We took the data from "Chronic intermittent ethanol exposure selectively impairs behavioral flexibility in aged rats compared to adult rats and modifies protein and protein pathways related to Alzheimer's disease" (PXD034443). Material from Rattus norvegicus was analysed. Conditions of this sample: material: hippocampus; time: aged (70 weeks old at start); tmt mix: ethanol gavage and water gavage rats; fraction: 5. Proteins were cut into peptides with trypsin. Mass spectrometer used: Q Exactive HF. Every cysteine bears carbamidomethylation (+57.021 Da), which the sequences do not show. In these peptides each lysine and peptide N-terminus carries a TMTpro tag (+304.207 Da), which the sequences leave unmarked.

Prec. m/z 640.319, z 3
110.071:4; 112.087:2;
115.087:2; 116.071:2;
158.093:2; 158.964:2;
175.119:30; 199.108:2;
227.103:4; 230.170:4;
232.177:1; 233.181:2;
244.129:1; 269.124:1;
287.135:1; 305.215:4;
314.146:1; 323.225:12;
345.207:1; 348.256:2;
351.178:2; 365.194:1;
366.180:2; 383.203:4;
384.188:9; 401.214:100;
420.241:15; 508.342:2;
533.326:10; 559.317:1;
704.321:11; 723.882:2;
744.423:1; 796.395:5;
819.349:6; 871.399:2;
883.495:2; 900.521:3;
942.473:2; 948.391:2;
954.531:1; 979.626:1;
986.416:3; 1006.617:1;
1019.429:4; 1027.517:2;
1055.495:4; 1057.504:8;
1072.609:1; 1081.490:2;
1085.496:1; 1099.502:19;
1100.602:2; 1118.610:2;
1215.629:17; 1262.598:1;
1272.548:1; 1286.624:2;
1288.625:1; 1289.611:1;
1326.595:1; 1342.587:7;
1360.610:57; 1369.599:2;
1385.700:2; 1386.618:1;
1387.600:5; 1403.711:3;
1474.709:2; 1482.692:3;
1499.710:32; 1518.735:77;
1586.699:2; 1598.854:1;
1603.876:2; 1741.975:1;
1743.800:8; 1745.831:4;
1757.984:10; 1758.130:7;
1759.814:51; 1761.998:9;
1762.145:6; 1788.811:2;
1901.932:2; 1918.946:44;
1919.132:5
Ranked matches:
1) DLPNRAEDTSDPER 0.99
Modified residues: only the fixed ones | Theoretical neutral mass: 1917.9353 Da | Matched intensity: 58% | Species: Rattus norvegicus | Order taken from the database: P3-N4, T9-S10, P12-E13
Matched peaks: {"y1": 175.119, "y3": 401.214, "y6": 704.321, "y7": 819.349, "y8": 948.391, "y9": 1019.429, "y12": 1386.618, "y13": 1499.710, "b1": 420.241, "b2": 533.326, "b4": 744.423, "b5": 900.521, "b7": 1100.602, "b8": 1215.629, "b10": 1403.711, "b11": 1518.735, "y1-NH3": 158.093, "y2-NH3": 287.135, "y3-H2O": 383.203, "y3-NH3": 384.188, "y11-NH3": 1272.548, "y12-NH3": 1369.599, "y13-NH3": 1482.692, "b5-NH3": 883.495, "b6-NH3": 954.531, "b10-H2O": 1385.700, "a7": 1072.609, "p": 1918.946, "PE-CO internal": 199.108, "PE internal": 227.103, "imm(R-NH3)": 112.087, "intact tag": 305.215}